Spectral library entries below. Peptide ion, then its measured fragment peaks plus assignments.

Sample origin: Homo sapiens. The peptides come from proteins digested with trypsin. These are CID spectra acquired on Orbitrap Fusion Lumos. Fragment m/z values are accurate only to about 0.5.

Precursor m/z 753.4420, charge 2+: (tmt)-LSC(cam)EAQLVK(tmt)
230.2 11
315.3 6 a1
343.2 11 b1
376.3 36 y1
430.3 7 b2
475.3 19 y2
530.4 13
531.4 6
545.2 3
588.5 17 y3
590.3 6 b3
674.6 5
675.8 3
682.4 3
689.4 5
691.4 6 a4
698.6 3
699.5 4 y4-NH3
707.9 5
709.0 3
712.5 3
716.4 11 y4
717.3 10
718.1 3
719.3 23 b4
720.5 6 b4 13C
721.4 100
723.3 9
725.4 5
729.3 4
732.2 4
733.3 3
735.5 13
736.5 3
737.3 4
738.3 4
741.4 4
744.6 29 precursor-H2O²⁺
765.4 4
787.5 23 y5
790.4 13 b5
807.8 5
857.6 8
890.4 3 a6
892.6 3
916.6 8 y6
918.4 24 b6
975.4 4
976.4 7
991.6 3
1031.6 29 b7
1076.6 11 y7
1130.6 38 b8
1131.6 4 b8 13C
1148.6 4
1163.6 35 y8
1164.4 4 y8 13C
1276.6 12
1330.7 3
1347.7 23
1348.7 26
1349.7 11
1350.7 15
1351.7 19
Match probability: 99%

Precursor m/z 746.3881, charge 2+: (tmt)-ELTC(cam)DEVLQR
230.2 9
331.2 11 a1
359.2 32 b1
360.2 6 b1 13C
376.3 15
399.2 7 y3-NH3
416.3 7 y3
472.3 17 b2
473.3 9
489.5 6
515.3 33 y4
516.3 21
529.3 6
532.4 7
573.3 14 b3
574.3 7 b3 13C
620.4 7
626.4 6 y5-H2O
627.4 7 y5-NH3
628.4 6
629.4 6
644.4 83 y5
645.4 79
673.4 7
696.8 21
701.3 13
714.9 9
716.0 7
724.8 23
725.8 13
729.1 14
733.3 6 b4
734.4 6
735.1 11
738.0 64
759.3 5 y6
760.4 5
836.5 8
848.4 82 b5
849.4 100
865.5 7
919.4 9 y7
920.4 16
977.5 27 b6
978.5 50
1020.5 13 y8
1021.4 34
1061.5 7
1076.5 15 b7
1077.5 46
1117.5 11
1133.5 11 y9
1134.5 42
1135.5 5
1189.6 9 b8
1190.6 30
1263.5 18
1317.6 10 b9
1318.6 27
1334.6 39
1335.6 38
1336.6 21
1337.6 32
1338.6 22
Match probability: 99%

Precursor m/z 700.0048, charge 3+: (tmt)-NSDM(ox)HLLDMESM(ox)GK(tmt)
230.1 4
376.4 9 y1
415.9 16 b5²⁺
433.3 17 y2
434.3 4 y2 13C
440.4 5
458.5 10
472.4 20 b6²⁺
473.3 7
474.3 4
528.6 8
529.3 9
546.3 10 b3
547.3 4 b3 13C
554.6 7
580.3 8 y3
581.4 4 y3 13C
586.6 45 b8²⁺
587.4 5
603.3 15
606.5 5
618.4 5
620.4 4
637.9 5
643.7 7
646.9 8
651.6 13
652.3 10
657.6 9
664.5 7
667.4 27 y4
668.4 31
669.3 6
670.3 8
672.3 7
673.2 25
676.0 4
678.4 10
679.1 100
682.3 17
683.5 12
684.5 11
685.5 6
686.5 4
688.6 10
691.4 11
692.0 6
716.6 24 b10²⁺
760.1 12 b11²⁺
777.4 10
792.5 5
796.4 7 y5
797.4 6
824.8 9
830.5 5 b5
833.8 12 b12²⁺
914.5 4
927.4 7 y6
928.5 5 y6 13C
971.6 4
1042.5 7 y7
1043.5 7
1155.5 4 y8
1156.5 5
Match probability: 99%